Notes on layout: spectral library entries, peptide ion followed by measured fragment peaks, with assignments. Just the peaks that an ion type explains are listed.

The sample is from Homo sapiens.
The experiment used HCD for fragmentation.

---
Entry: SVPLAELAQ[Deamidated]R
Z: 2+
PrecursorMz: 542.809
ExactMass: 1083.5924
mz_values: [159.114,175.120,183.150,187.109,211.145,282.182,375.199,411.229,449.756,488.285,617.329,688.367,801.452,898.505]
intensity_values: [40,12,53,10,31,10,7,7,100,15,14,92,33,57]
label: ["a(2)+","y(1)+","int PL-CO","b(2)+","int PL","int PLA","y(3)+","int PLAE","y(8)++","y(4)+","y(5)+","y(6)+","y(7)+","y(8)+"]
Reliability: firm, 99%

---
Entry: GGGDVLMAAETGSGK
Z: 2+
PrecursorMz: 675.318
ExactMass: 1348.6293
mz_values: [115.050,129.102,130.086,147.112,172.071,287.098,291.166,348.186,358.170,386.164,449.234,471.255,499.248,578.274,649.313,720.348,851.390,964.471]
intensity_values: [16,83,21,41,20,64,17,19,46,44,50,17,17,21,46,86,100,74]
label: ["b(2)+","y(1)-H2O+","y(1)-NH3+","y(1)+","b(3)+","b(4)+","y(3)+","y(4)+","a(5)+","b(5)+","y(5)+","a(6)+","b(6)+","y(6)+","y(7)+","y(8)+","y(9)+","y(10)+"]
Reliability: firm, 99%

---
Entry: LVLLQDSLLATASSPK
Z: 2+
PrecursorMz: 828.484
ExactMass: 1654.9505
mz_values: [185.128,185.164,199.180,213.159,227.175,242.148,244.092,244.165,326.243,331.195,355.235,411.331,418.229,439.329,489.266,590.313,600.314,661.349,774.436,887.515,974.551,1089.577,1200.618,1217.634,1330.720,1443.801]
intensity_values: [8,47,18,100,14,9,7,15,70,11,10,7,9,9,15,27,10,37,32,13,25,58,19,62,29,15]
label: ["int LA","a(2)+","int LL-CO","b(2)+","int LL","int LQ","int QD","y(2)+","b(3)+","y(3)+","int LLQ","a(4)+","y(4)+","b(4)+","y(5)+","y(6)+","y(12)-H2O++","y(7)+","y(8)+","y(9)+","y(10)+","y(11)+","y(12)-NH3+","y(12)+","y(13)+","y(14)+"]
Reliability: firm, 99%

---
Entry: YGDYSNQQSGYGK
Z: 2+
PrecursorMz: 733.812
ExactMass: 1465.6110
mz_values: [129.102,136.076,193.098,204.134,221.093,251.104,336.119,367.200,424.221,511.251,621.293,622.288,639.312,767.370,881.411,951.426,968.440,1131.517,1246.534,1303.542]
intensity_values: [4,100,6,20,13,11,49,4,16,24,5,5,12,5,14,4,39,17,11,13]
label: ["y(1)-H2O+","immonium Y","a(2)+","y(2)+","b(2)+","int YS","b(3)+","y(3)+","y(4)+","y(5)+","y(6)-H2O+","y(6)-NH3+","y(6)+","y(7)+","y(8)+","y(9)-NH3+","y(9)+","y(10)+","y(11)+","y(12)+"]
Reliability: firm, 99%

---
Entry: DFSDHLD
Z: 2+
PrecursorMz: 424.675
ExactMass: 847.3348
mz_values: [110.072,120.081,134.045,235.108,245.093,247.129,251.151,253.094,263.103,322.115,340.126,367.163,384.189,415.669,453.209,499.215,568.237,586.248,602.221,715.309]
intensity_values: [2,11,3,100,2,2,2,3,13,4,19,5,7,6,14,10,7,73,2,2]
label: ["immonium H","immonium F","y(1)+","a(2)+","b(2)-H2O+","y(2)+","int HL","int DH","b(2)+","int SDH-H2O","int SDH","y(6)++","y(3)+","p-H2O++","int SDHL","y(4)+","y(5)-H2O+","y(5)+","b(5)+","b(6)+"]
Reliability: firm, 99%